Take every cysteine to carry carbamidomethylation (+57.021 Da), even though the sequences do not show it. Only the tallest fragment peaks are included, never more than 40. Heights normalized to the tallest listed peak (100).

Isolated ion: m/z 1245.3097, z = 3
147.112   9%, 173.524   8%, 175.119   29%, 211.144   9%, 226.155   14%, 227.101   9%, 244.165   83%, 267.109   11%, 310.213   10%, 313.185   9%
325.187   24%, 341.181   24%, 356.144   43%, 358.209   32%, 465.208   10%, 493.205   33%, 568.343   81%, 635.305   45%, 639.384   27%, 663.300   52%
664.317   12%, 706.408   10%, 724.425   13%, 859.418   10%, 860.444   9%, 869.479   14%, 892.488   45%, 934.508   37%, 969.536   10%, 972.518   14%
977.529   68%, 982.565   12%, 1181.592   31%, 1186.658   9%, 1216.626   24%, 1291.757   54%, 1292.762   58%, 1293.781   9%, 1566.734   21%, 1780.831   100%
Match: EKIWYHTFYNELRVAPDEHPILLTEAPLNPK (fairly high)
Mods: none; Chemical formula: C175H261N43O48; Precursor mass error: -6.2 ppm; Share of listed intensity explained: 39%; Backbone bonds with an ion: 9 of 30; Protein match: Beta-actin-like protein 2 (ACTBL2, Q562R1); Organism: Homo sapiens; Order not shown by the fragments: E1-R13, V14-A15, P16-L22, T24-E25, P27-L28
Peak labels: 147.112 -> y(1), 226.155 -> y(2)-18, 244.165 -> y(2), 325.187 -> int PLN, 341.181 -> y(3)-17, 358.209 -> y(3), 568.343 -> y(5), 639.384 -> y(6), 869.479 -> y(8), 892.488 -> y(16)^2, 977.529 -> y(18)^2, 982.565 -> y(9)

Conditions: Species sampled: Homo sapiens. Confluent quiescent fibroblasts switched to labeled medium; cell pellets lysed, reduced, alkylated, acetone-precipitated and trypsin-digested; nano-LC-MS/MS in data-dependent mode on a Q Exactive, analysis of isotopic envelopes and label incorporation. Sample details: strain: primary fibroblasts; material: cell pellet; genotype: wild type; time: 0 days of labeling; growth state: confluent quiescent. Peptide fragmentation: HCD.